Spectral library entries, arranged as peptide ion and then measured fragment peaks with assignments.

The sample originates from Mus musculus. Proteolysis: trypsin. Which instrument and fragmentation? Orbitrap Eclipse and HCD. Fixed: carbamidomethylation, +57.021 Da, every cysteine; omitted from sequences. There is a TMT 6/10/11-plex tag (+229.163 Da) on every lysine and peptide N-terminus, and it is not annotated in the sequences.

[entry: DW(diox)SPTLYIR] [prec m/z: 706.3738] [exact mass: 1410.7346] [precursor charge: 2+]
idx peak_mz I Annotation
1 110.071 31
2 115.087 3
3 116.071 3
4 120.081 10
5 136.076 22 imm Y
6 158.092 5 y1-NH3
7 173.149 7
8 175.119 32 y1
9 175.156 4
10 176.160 8
11 181.097 4
12 181.574 15
13 185.092 3
14 186.153 5
15 188.159 8
16 199.108 3
17 227.103 3
18 229.167 3
19 230.170 100 cleaved tag
20 247.197 6
21 248.181 15
22 249.160 7
23 267.109 4
24 268.129 4 int. SPT-H2O
25 271.176 5 y2-NH3
26 273.212 13
27 277.154 3
28 286.140 3 int. SPT
29 287.192 3
30 288.203 3 y2
31 294.181 5
32 301.244 9
33 315.259 9
34 317.202 5 a1
35 329.238 12
36 343.254 11
37 345.197 26 b1
38 372.281 3
39 376.276 29
40 388.239 9
41 400.276 4
42 412.275 3
43 414.291 3
44 428.307 6
45 433.297 5
46 434.239 5 y3-NH3
47 435.285 3
48 447.313 4
49 451.266 3 y3
50 470.804 3
51 473.328 4
52 475.255 4 int. PTLY
53 480.265 4
54 505.245 3
55 505.354 3
56 506.797 21
57 534.345 8
58 542.786 3
59 543.288 3
60 544.365 13
61 545.255 3 b2-H2O
62 557.321 6
63 563.266 19 b2
64 571.318 11
65 622.303 3 a3
66 632.288 5 b3-H2O
67 642.438 13
68 649.370 4
69 650.298 17 b3
70 694.361 8
71 751.382 7
72 762.450 10 y6
73 777.431 3
74 792.413 3
75 804.368 3
76 820.403 5 a5
77 830.387 11 b5-H2O
78 848.398 18 b5
79 849.482 18 y7
80 864.461 5
81 875.449 4
82 893.459 5
83 894.462 6
84 904.489 3
85 919.507 6
86 933.487 7 a6
87 943.469 3 b6-H2O
88 947.502 8
89 961.481 14 b6
90 1012.586 4
91 1049.541 3 y8-H2O
92 1067.551 26 y8
93 1083.616 3
94 1124.544 6 b7
95 1182.579 5
96 1253.613 8
97 1254.614 10
98 1254.710 3
99 1256.624 12
100 1256.722 3
Confidence: good

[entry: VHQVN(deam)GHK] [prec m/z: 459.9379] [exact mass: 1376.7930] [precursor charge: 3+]
idx peak_mz I Annotation
1 110.071 64 imm H
2 122.071 3
3 150.066 2
4 155.093 5
5 156.077 4
6 167.093 7 int. GH-CO
7 173.150 5
8 175.119 2
9 175.156 2
10 176.160 5
11 178.061 4
12 182.129 4
13 183.113 6
14 186.153 3
15 188.160 5
16 195.088 8 int. GH
17 200.139 3
18 211.657 2
19 213.098 3
20 219.655 31
21 220.644 2
22 222.157 1
23 229.167 2
24 230.170 99 cleaved tag
25 233.652 16 b2++
26 234.168 3
27 237.135 1
28 242.166 46
29 247.197 5
30 248.166 2
31 248.181 6
32 249.098 3
33 257.171 28 y2++
34 264.109 6
35 266.125 8 int. HQ
36 268.163 6
37 273.212 2
38 282.120 4
39 283.684 7
40 285.682 11 y3++
41 289.168 1 b3-NH3++
42 297.682 21 b3++
43 301.244 39 a1
44 302.161 3
45 310.115 4 int. N(deam)GH
46 313.244 3
47 324.705 13
48 328.125 2
49 328.235 2
50 328.255 3
51 329.239 87 b1
52 330.270 2
53 331.237 2
54 331.254 3
55 333.218 2
56 334.190 3
57 334.682 2 y4-NH3++
58 343.195 6 y4++
59 345.197 2
60 347.183 2
61 358.229 3
62 359.215 1
63 359.232 7
64 359.249 3 y1-NH3
65 360.216 2
66 363.177 2
67 365.193 2 int. HQV
68 375.273 2
69 376.276 87 y1
70 386.260 2
71 396.216 2 b5-NH3++
72 404.297 2
73 415.240 1
74 416.254 2
75 422.307 3
76 432.285 4
77 438.302 24 a2
78 445.183 2
79 465.294 2
80 466.297 100 b2
81 468.277 2
82 474.209 2
83 480.220 2 int. HQVN(deam)
84 483.324 11
85 513.335 15 y2
86 528.256 1
87 535.319 2
88 566.361 8 a3
89 570.356 42 y3
90 594.356 24 b3
91 639.378 2
92 665.429 2 a4
93 667.372 4 y4-H2O
94 668.357 4 y4-NH3
95 685.383 24 y4
96 693.424 4 b4
97 766.441 2
98 784.451 4 y5
99 808.451 3 b5
100 865.473 2 b6
Confidence: firm

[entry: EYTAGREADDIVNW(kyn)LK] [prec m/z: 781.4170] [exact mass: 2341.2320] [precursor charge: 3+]
idx peak_mz I Annotation
1 110.071 41
2 120.081 11
3 136.076 16 imm Y
4 146.060 9
5 159.092 41 imm W
6 173.150 6
7 174.055 7
8 175.119 19
9 176.159 4
10 181.575 12
11 186.153 5
12 187.071 6
13 188.160 8
14 197.103 4
15 201.123 5
16 230.170 100 cleaved tag
17 235.144 4
18 244.093 6
19 248.181 39
20 273.212 5
21 301.207 11
22 305.126 6
23 322.155 6
24 331.218 10 a1
25 342.705 14
26 359.213 16 b1
27 365.238 4
28 376.276 60 y1
29 393.233 8
30 420.280 8
31 435.744 6
32 448.276 30
33 454.245 4 b6++
34 489.359 23 y2
35 492.302 3
36 504.769 4
37 505.318 8
38 506.281 4
39 517.276 5 int. IVNW(kyn)
40 519.349 9
41 522.276 9 b2
42 547.344 53
43 575.806 6
44 611.798 21 b9++
45 618.402 5
46 621.344 7
47 623.323 9 b3
48 633.320 5
49 633.821 6
50 656.408 8
51 662.407 10 y3-NH3
52 669.312 51 b10++
53 679.434 11 y3
54 684.402 30
55 689.439 4
56 694.360 11 b4
57 725.856 6 b11++
58 726.355 7 b11++ isotope
59 751.382 6 b5
60 768.411 5
61 775.386 4 b12++
62 775.746 4 p-NH3+++
63 776.452 4 y4-NH3
64 793.476 15 y4
65 832.412 6 b13++
66 840.922 10
67 841.423 16
68 882.454 7
69 883.457 11
70 890.454 11 b6-NH3
71 891.516 4
72 892.543 8 y5
73 927.945 9
74 941.489 4
75 979.409 3
76 993.018 4
77 996.541 5
78 1005.627 14 y6
79 1019.495 6 b7-NH3
80 1057.540 4
81 1065.464 5
82 1067.469 4
83 1085.050 4
84 1093.060 11
85 1093.558 17
86 1120.653 7 y7
87 1169.600 4
88 1180.488 5
89 1182.496 5
90 1183.497 6
91 1222.587 5 b9
92 1320.588 9 b10-NH3
93 1332.663 4
94 1337.615 9 b10
95 1338.616 10 b10 isotope
96 1403.700 5
97 1404.699 11
98 1407.708 13
99 1680.836 4
100 1681.839 5
Confidence: good

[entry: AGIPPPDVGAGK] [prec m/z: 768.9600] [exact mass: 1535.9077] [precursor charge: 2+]
idx peak_mz I Annotation
1 110.071 9
2 115.087 1
3 120.081 7
4 124.087 2
5 136.076 8
6 155.126 2
7 156.123 2
8 157.133 1
9 158.092 4
10 158.136 2
11 159.133 3
12 173.149 8
13 175.119 8
14 175.156 4
15 176.160 7
16 181.572 6
17 185.092 2
18 186.153 9
19 188.159 12
20 190.097 1
21 195.113 2
22 197.128 2
23 213.087 2
24 228.154 2
25 229.167 2
26 230.170 100 cleaved tag
27 247.197 4
28 248.181 11
29 273.212 10 a1
30 287.191 2
31 289.207 5
32 301.207 5 b1
33 301.244 2
34 305.161 2
35 310.139 2
36 313.243 2
37 315.259 3
38 317.202 7
39 330.234 3 a2
40 331.218 4
41 331.254 2
42 335.135 2
43 343.254 2
44 345.197 10
45 358.229 14 b2
46 359.213 4
47 360.245 3
48 376.276 22 y1
49 418.250 8
50 422.240 2
51 425.318 2
52 430.286 2
53 433.297 4 y2
54 443.318 8 a3
55 446.245 12
56 458.281 1
57 460.260 2
58 471.313 5 b3
59 485.283 2 y8++
60 488.255 4
61 501.288 2
62 504.335 2 y3
63 523.344 5
64 529.282 5
65 559.329 1
66 561.356 3 y4
67 573.309 3
68 574.311 4
69 577.410 1
70 626.335 2
71 634.376 3
72 651.403 3
73 660.424 3 y5
74 688.336 5
75 689.338 8
76 690.340 9
77 690.496 3
78 692.501 3
79 733.535 2
80 736.929 3
81 765.364 2
82 794.463 2
83 807.528 1
84 822.384 3
85 822.453 1
86 823.386 3
87 847.523 2
88 847.621 2
89 848.625 3
90 872.503 3 y7
91 944.577 5
92 964.653 2
93 969.557 4 y8
94 1066.609 2 y9
95 1307.791 2
96 1361.805 2
97 1378.826 5
98 1379.827 6
99 1381.623 2
100 1381.837 6
Confidence: firm